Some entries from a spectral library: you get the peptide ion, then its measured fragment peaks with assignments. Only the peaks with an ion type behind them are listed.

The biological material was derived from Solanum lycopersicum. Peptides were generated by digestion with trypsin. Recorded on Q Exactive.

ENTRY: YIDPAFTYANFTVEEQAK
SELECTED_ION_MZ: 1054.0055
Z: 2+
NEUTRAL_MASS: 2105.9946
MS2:
pic 136.076 / 100 imm. Y
pic 1400.674 / 91 y12
pic 249.160 / 80 a2
pic 284.125 / 60 int(DPA)
pic 1300.625 / 60 y11 isotope
pic 1299.628 / 59 y11
pic 1136.560 / 57 y10
pic 1065.523 / 56 y9
pic 169.097 / 53 int(PA)
pic 804.413 / 48 y7
pic 604.299 / 48 y5
pic 316.166 / 47 int(PAF)
pic 475.252 / 45 y4
pic 951.473 / 34 y8
pic 1547.738 / 21 y13
pic 277.156 / 19 b2
pic 392.185 / 18 b3
pic 213.087 / 16 int(DP)
pic 141.102 / 15 int(PA-28)
pic 417.214 / 14 int(PAFT)
pic 703.368 / 14 y6
pic 218.150 / 13 y2
pic 346.208 / 12 y3
pic 120.081 / 10 imm. F
Confidence: 0.99

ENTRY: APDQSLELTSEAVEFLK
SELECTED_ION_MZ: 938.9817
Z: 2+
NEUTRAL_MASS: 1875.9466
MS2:
pic 1265.664 / 100 y11
pic 1023.545 / 80 y9
pic 341.146 / 78 int(PDQ)
pic 1465.775 / 75 y13
pic 120.081 / 74 imm. F
pic 129.102 / 71 y1-18
pic 1136.615 / 40 y10
pic 147.113 / 35 y1
pic 1378.749 / 35 y12
pic 213.088 / 29 int(PD)
pic 284.125 / 28 b3
pic 141.102 / 28 a2
pic 260.197 / 25 y2
pic 169.097 / 25 b2
pic 536.305 / 24 y4
Confidence: 0.99

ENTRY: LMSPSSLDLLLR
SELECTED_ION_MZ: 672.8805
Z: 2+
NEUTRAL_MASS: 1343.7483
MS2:
pic 1100.632 / 100 y10
pic 1013.599 / 94 y9
pic 916.549 / 76 y8
pic 217.137 / 69 a2
pic 829.514 / 43 y7
pic 245.132 / 39 b2
pic 507.304 / 35 y9^2
pic 185.092 / 31 int(SP)
pic 514.370 / 30 y4
pic 629.398 / 26 y5
pic 157.097 / 21 int(SP-28)
pic 742.484 / 20 y6
pic 175.119 / 20 y1
pic 254.115 / 14 int(SPS-18)
pic 1231.684 / 13 y11
pic 229.118 / 7 int(LD)
pic 272.124 / 6 int(SPS)
pic 550.819 / 6 y10^2
pic 219.080 / 6 int(MS)
pic 541.818 / 6 y10-18^2
pic 401.285 / 5 y3
pic 1082.624 / 5 y10-18
pic 288.204 / 5 y2
pic 201.125 / 5 int(SL)
pic 899.523 / 4 y8-17
pic 227.175 / 4 int(LL)
Confidence: 0.99